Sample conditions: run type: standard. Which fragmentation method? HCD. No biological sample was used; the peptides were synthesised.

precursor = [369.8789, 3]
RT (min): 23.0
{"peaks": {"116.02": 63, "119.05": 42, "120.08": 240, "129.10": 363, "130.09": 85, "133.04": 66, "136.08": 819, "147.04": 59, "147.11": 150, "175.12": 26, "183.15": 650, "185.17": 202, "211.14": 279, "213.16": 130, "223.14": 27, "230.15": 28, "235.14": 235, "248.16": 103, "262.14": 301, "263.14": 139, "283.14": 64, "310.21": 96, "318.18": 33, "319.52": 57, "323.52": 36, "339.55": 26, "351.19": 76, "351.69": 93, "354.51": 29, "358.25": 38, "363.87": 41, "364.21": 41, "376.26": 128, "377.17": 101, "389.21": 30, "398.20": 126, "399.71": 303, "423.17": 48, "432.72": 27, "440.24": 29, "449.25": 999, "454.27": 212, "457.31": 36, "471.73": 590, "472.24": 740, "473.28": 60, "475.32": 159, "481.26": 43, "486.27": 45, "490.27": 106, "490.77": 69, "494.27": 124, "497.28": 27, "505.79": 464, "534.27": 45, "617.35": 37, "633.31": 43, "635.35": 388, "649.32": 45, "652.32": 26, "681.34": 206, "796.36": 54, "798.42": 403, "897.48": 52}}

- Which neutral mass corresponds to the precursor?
  1106.615 Da = 3 × (m/z − 1.00728).

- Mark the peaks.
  {"147.11": "y1", "248.16": "y2", "376.26": "y3", "475.32": "y4", "635.35": "y5", "318.18": "y5(2+)", "798.42": "y6", "399.71": "y6(2+)", "897.48": "y7", "449.25": "y7(2+)", "505.79": "y8(2+)", "211.14": "b2", "310.21": "b3", "633.31": "b5", "481.26": "b8(2+)", "129.10": "y1-H2O", "130.09": "y1-NH3", "230.15": "y2-H2O", "358.25": "y3-H2O", "457.31": "y4-H2O", "617.35": "y5-H2O", "440.24": "y7-H2O(2+)", "497.28": "y8-NH3(2+)", "183.15": "a2", "363.87": "precursor-H2O(3+)", "185.17": "internal IV-CO", "213.16": "internal IV", "235.14": "internal VY-CO", "263.14": "internal VY", "423.17": "internal VYC(cam)", "133.04": "Imm-C(cam)", "136.08": "Imm-Y", "364.21": "precursor-H2O(3+)+i"}

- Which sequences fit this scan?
  PIVYC(cam)VKTK (99%)